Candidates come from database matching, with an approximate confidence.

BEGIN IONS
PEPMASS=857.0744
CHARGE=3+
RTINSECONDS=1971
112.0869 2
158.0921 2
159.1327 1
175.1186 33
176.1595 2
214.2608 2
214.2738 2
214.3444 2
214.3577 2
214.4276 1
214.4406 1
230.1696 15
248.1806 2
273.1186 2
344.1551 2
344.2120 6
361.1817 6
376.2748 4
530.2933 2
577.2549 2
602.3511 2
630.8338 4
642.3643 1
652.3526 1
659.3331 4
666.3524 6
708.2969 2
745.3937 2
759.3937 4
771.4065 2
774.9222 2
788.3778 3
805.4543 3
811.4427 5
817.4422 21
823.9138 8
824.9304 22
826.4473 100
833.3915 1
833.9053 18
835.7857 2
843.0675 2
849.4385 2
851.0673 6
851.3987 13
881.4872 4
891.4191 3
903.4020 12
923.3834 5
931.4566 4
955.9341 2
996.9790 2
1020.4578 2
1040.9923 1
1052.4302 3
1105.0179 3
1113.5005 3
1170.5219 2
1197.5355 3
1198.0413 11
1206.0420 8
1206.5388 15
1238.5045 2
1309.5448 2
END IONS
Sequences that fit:
1. [TMT6plex]-NWEEDK[TMT6plex]AWESQMSEADR (confidence 99%)
Modified residues: a TMT 6/10/11-plex tag on the N-terminus and a TMT 6/10/11-plex tag on K6
Formula: C104[13C]8H167N27[15N]2O38S
Monoisotopic mass: 2568.1957 Da
Precursor mass error: +2.2 ppm
Matched intensity: 46%
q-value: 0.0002
Organism: Oceanidesulfovibrio marinus
Measured neutral mass: 2568.201 Da
Residues the ladder does not order: S10-Q11, S13-E14, A15-D16
Fragment matches: Imm-R-NH3 = 112.0869 | y(1)-NH3 = 158.0921 | y(1) = 175.1186 | cleaved tag = 230.1696 | y(2)-NH3 = 273.1186 | y(3)-NH3 = 344.1551 | b(1) = 344.2120 | y(3) = 361.1817 | b(2) = 530.2933 | y(5) = 577.2549 | b(6)²⁺ = 630.8338 | b(3) = 659.3331 | b(7)²⁺ = 666.3524 | y(6) = 708.2969 | b(8)²⁺ = 759.3937 | b(4) = 788.3778 | b(9)²⁺ = 823.9138 | y(12)²⁺ = 833.9053 | prec-H2O³⁺ = 851.0673 | prec-NH3³⁺ = 851.3987 | y(13)²⁺ = 891.4191 | b(5) = 903.4020 | y(8) = 923.3834 | b(11)²⁺ = 931.4566 | y(14)²⁺ = 955.9341 | b(12)²⁺ = 996.9790 | y(15)²⁺ = 1020.4578 | y(9) = 1052.4302 | b(14)²⁺ = 1105.0179 | y(16)²⁺ = 1113.5005 | b(16)²⁺ = 1198.0413 | y(10) = 1238.5045 | y(11) = 1309.5448

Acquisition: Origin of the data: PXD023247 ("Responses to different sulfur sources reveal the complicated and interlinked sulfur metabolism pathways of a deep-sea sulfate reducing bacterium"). Source organism: Oceanidesulfovibrio marinus. Recorded for this sample: run type: fraction series; strain: CS1; material: cells. Digested with trypsin. The fragmentation method was HCD, and the measurements were made on Q Exactive Plus.